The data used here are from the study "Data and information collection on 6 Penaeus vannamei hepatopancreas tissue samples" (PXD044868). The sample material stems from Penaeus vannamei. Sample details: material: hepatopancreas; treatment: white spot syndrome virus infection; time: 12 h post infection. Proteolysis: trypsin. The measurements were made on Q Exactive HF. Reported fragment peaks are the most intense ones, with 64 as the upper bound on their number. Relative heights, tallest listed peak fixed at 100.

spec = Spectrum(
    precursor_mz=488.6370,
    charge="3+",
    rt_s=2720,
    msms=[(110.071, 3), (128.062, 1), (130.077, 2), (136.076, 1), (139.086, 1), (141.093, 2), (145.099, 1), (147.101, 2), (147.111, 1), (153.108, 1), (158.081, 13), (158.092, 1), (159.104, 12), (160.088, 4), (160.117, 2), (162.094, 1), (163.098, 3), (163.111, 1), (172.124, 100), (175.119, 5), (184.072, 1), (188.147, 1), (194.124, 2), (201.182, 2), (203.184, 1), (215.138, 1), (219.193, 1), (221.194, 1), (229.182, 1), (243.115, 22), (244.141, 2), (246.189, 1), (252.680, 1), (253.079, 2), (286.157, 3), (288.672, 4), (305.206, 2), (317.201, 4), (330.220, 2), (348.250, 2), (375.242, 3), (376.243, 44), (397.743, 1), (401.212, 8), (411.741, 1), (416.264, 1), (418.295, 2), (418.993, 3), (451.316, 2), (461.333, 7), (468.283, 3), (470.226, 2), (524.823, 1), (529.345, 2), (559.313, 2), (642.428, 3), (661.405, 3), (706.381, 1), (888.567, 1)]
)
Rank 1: (+304.21)-RDFVLLQLR [probable]
Mods: an iTRAQ 8-plex tag on the N-terminus; Formula: C60[13C]7H114N19[15N]O16; Monoisotopic mass: 1462.8927 Da; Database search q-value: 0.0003; Protein: Putative laminin A chain (C7M84_011963, A0A423T016); Position in protein: 232-240; Taxon: Penaeus vannamei; Precursor neutral mass: 1462.889 Da; Residues the ladder does not order: R1-D2, F3-V4, Q7-L8
Labelled peaks: 175.119 y1+, 416.264 y3+, 529.345 y4+, 642.428 y5+, 888.567 y7+, 288.672 b2++, 411.741 b4++, 468.283 b5++, 524.823 b6++, 158.092 y1-NH3+, 559.313 b2-NH3+, 706.381 b3-NH3+